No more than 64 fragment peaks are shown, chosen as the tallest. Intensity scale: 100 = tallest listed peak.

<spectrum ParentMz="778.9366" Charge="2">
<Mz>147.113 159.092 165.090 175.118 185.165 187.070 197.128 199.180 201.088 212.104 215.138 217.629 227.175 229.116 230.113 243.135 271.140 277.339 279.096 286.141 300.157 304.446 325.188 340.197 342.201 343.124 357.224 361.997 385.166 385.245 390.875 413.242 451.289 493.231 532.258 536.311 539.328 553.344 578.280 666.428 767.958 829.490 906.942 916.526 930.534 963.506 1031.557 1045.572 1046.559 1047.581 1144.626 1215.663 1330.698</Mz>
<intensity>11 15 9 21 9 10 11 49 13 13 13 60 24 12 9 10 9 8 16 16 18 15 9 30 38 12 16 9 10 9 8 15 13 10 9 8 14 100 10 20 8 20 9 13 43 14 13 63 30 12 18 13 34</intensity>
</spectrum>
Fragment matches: 357.224 = y(3) | 553.344 = y(5) | 666.428 = y(6) | 829.490 = y(7) | 930.534 = y(8) | 1045.572 = y(9) | 1144.626 = y(10) | 1215.663 = y(11) | 1330.698 = y(12) | 227.175 = b(2) | 342.201 = b(3) | 413.242 = b(4) | 340.197 = y(3)-NH3 | 199.180 = a(2) | 385.245 = a(4) | 187.070 = internal-DA | 197.128 = internal-PV | 229.116 = internal-LD | 286.141 = internal-DAV | 300.157 = internal-LDA | 493.231 = internal-DTYI
Leading candidate: LLDAVDTYIPVPAR[+14.0157] [40%]; or none of these [60%]

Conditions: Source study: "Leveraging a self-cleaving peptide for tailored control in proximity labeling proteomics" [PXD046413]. Organism of origin: Homo sapiens. The protease used was trypsin. Instrument | Q Exactive HF. Multiply charged fragments may be listed at their singly charged m/z, since the data were charge-deconvoluted.